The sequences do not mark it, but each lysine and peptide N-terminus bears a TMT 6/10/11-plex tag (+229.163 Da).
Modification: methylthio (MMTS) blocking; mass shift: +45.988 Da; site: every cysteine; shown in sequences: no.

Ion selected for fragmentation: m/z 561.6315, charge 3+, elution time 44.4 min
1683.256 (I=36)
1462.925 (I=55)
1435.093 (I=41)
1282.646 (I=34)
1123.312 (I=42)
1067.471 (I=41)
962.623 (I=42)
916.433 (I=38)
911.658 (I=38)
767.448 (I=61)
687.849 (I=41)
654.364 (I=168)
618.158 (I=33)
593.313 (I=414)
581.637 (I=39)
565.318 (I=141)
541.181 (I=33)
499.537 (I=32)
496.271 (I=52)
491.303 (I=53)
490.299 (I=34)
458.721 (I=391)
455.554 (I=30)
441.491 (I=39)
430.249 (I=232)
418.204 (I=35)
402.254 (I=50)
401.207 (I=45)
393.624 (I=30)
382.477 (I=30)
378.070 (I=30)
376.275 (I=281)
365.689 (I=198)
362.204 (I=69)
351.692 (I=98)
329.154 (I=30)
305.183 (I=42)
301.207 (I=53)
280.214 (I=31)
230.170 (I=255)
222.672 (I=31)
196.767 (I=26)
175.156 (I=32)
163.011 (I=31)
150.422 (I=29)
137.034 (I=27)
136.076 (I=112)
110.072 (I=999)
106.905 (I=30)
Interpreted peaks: 376.275 is y1 +K | 491.303 is y2 +D | 654.364 is y3 +Y | 767.448 is y4 +I | 301.207 is b1 +A | 430.249 is b2 +E | 593.313 is b3 +Y | 365.689 is b4 2+ +H | 401.207 is b5 2+ +A | 916.433 is b6 +D | 458.721 is b6 2+ | 402.254 is a2 | 565.318 is a3 | 110.072 is imm. H | 136.076 is imm. Y | 230.170 is intact tag
Ranking:
#1 AEYHADIYDK, 99%
Calculated monoisotopic mass: 1681.8717 Da; Precursor error: +0.6 ppm; Share of listed intensity explained: 73%; Bond coverage: 9 of 9; From protein: 14 kDa phosphohistidine phosphatase (PHPT1, P83468); Position in protein: 50-59; Organism: Oryctolagus cuniculus; Observed mass: 1681.873 Da

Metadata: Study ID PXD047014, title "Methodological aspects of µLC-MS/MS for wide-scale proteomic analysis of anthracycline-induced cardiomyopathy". Sampled organism(s): Oryctolagus cuniculus. LV myocardium lysed in SDC/urea, TCEP/MMTS, acetone precipitation, Lys-C/trypsin digestion, TMT 10-plex labelling and pooling, high-pH reversed-phase fractionation, microflow (HALO C18, 1 mm) or nanoflow LC on Q Exactive Plus, positive mode MS2. Sample details: strain: New Zealand White; material: left ventricular myocardium; tmt channels: daunorubicin-treated and saline control, 3 animals each. Protease used: trypsin. Tandem mass spectra were obtained by HCD.